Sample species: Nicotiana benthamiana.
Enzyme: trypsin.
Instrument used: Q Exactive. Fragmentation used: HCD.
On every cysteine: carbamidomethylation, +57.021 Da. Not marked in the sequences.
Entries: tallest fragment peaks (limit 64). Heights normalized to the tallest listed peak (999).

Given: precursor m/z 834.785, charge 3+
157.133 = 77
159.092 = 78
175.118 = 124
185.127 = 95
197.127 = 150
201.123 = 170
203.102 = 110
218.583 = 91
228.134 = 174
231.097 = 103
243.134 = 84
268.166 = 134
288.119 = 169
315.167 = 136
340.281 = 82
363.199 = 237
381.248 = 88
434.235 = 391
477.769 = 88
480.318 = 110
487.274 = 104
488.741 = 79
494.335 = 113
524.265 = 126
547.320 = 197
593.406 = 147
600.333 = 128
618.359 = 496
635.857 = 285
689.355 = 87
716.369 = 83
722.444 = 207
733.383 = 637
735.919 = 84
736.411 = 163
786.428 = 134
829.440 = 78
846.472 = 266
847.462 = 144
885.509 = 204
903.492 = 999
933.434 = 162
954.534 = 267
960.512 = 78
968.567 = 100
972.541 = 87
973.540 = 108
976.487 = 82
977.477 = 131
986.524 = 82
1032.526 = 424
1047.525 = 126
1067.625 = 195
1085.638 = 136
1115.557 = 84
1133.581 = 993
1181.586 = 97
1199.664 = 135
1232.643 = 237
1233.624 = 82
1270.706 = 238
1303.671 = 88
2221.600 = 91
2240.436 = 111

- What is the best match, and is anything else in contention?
  VPVALLEYSLNAVTEGIDAIASTR 0.98

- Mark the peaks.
  157.133: int(AL-CO), 175.118: y1, 185.127: int(AL), 197.127: b2, 201.123: int(SL), 203.102: int(TE-CO), 228.134: int(LN), 231.097: int(TE), 243.134: int(LE), 268.166: int(PVA), 288.119: int(TEG), 315.167: int(SLN), 363.199: y3, 381.248: int(PVAL), 434.235: y4, 480.318: b5, 494.335: int(PVALL), 547.320: y5, 593.406: b6, 618.359: y6, 716.369: y7-NH3, 722.444: b7, 733.383: y7, 829.440: y8-NH3, 846.472: y8, 885.509: b8, 903.492: y9, 954.534: b9-H2O, 972.541: b9, 1032.526: y10, 1067.625: b10-H2O, 1085.638: b10, 1115.557: y11-H2O, 1133.581: y11, 1199.664: b11, 1232.643: y12, 1270.706: b12, 1303.671: y13